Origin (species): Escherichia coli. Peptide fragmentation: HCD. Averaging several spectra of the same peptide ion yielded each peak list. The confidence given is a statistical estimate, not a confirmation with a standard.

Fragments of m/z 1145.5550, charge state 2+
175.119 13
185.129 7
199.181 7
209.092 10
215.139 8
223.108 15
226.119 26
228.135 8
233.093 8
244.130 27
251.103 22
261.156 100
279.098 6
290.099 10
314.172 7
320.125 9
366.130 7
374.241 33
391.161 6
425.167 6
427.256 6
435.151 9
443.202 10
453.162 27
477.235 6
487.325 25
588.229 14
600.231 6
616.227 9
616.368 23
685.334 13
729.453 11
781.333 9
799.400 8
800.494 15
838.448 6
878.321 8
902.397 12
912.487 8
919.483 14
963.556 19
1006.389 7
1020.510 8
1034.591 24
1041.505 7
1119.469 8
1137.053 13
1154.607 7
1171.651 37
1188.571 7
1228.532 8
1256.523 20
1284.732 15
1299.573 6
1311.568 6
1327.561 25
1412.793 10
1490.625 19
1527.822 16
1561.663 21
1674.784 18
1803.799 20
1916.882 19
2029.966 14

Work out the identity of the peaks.
261.16,y2
374.24,y3
487.33,y4
616.37,y5
729.45,y6
800.49,y7
963.56,y8
1034.59,y9
1171.65,y10
1284.73,y11
1412.79,y12
1527.82,y13
919.48,y15++
1020.51,y17++
251.10,b2
453.16,b4
616.23,b5
878.32,b7
1006.39,b8
1119.47,b9
1256.52,b10
1327.56,b11
1490.63,b12
1561.66,b13
781.33,b13++
1803.80,b15
902.40,b15++
1916.88,b16
2029.97,b17
244.13,y2-NH3
233.09,b2-H2O
320.13,b3-H2O
435.15,b4-H2O
223.11,a2
425.17,a4
588.23,a5
1228.53,a10
1299.57,a11
1137.05,precursor-NH3++
185.13,AI internal
228.14,IN internal
279.10,DY internal
290.10,SSD internal
314.17,AIE internal
366.13,SDY internal
391.16,FDQ internal
427.26,AIEL internal
443.20,HAYA internal
477.24,YAIE internal

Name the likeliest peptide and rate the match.
1. YSSDYFDQLHAYAIELINK (confident)